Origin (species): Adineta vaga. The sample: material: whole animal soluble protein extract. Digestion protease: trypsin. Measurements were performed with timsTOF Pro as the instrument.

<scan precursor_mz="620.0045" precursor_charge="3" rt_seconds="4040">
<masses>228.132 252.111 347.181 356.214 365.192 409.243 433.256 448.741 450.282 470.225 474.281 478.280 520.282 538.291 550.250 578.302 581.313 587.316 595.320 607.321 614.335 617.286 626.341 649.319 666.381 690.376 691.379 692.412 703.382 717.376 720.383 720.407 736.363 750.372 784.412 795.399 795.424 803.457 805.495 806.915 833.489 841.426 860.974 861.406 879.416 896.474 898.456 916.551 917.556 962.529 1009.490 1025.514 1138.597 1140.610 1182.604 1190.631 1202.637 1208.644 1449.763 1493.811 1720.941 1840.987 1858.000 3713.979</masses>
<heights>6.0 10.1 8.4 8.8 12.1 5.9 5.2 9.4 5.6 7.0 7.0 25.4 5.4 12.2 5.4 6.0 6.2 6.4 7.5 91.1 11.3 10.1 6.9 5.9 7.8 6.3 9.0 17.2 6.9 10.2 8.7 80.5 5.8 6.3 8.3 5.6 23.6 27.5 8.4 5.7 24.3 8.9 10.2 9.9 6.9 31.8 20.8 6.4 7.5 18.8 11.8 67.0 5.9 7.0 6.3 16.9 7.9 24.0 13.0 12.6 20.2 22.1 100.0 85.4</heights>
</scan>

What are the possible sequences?
1. HNIIELIETEKEYVK	99%

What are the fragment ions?
228.132 → internal-NI
252.111 → b2
347.181 → b3-18
365.192 → b3
409.243 → y3
448.741 → y7^2
450.282 → a4
478.280 → b4
520.282 → y4-18
538.291 → y4
550.250 → internal-EKEY
607.321 → b5
614.335 → prec-17^3
626.341 → y10^2
666.381 → y5
692.412 → a6
703.382 → b6-17
720.407 → b6
795.424 → y6
805.495 → a7
806.915 → b13^2
833.489 → b7
860.974 → y14^2
896.474 → y7
962.529 → b8
1025.514 → y8
1138.597 → y9
1449.763 → b12
1493.811 → y12
1720.941 → y14
1858.000 → prec

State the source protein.
Uncharacterized protein (XAT740_LOCUS7361, A0A813YSD4, Adineta ricciae), residues 517 to 531 (shared; other genes: 10).

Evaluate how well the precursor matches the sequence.
The calculated m/z comes out at 620.0034, for an error of +1.8 ppm.

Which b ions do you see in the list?
b2, b3, b4, b5, b6, b7, b8, b12 and b13.